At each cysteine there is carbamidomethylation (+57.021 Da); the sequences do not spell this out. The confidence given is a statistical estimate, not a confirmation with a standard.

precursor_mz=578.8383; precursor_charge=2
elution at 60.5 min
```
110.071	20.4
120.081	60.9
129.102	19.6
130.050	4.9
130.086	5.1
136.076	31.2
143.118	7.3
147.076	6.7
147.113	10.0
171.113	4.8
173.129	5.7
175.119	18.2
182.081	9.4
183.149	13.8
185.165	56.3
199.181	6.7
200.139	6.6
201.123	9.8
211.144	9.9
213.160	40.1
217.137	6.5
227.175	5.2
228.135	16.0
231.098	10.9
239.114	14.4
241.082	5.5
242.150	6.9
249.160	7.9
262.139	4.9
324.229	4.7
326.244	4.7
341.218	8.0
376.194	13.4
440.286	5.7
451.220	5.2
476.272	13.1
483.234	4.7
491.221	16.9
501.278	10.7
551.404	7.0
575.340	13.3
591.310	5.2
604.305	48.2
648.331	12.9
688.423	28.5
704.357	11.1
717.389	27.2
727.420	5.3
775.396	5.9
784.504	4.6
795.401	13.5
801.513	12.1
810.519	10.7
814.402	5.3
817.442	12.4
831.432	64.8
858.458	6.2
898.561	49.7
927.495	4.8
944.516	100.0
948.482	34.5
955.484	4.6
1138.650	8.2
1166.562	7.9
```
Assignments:
mz,ion
175.119,y_1
185.165,a_2
213.160,b_2
326.244,b_3
341.218,internal-ILN
376.194,y_3
440.286,b_4
491.221,y_4
604.305,y_5
717.389,y_6
814.402,y_7-NH3
831.432,y_7
927.495,y_8-NH3
944.516,y_8
Sequences that fit:
- VILNIIDNSR (99%)
Modifications: none | Calculated monoisotopic mass: 1155.6612 Da | Precursor error: +0.8 ppm | Intensity explained: 41% | Bond coverage: 7 of 9 | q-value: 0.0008 | Order taken from the database: V1-I2, N8-S9

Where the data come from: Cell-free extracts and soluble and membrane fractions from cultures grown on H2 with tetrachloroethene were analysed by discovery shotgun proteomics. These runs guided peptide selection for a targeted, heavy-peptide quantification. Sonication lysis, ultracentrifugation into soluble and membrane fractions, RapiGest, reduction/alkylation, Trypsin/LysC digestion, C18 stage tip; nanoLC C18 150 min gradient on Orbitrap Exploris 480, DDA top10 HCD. Digestion protease: trypsin. Source instrument: Orbitrap Exploris 480.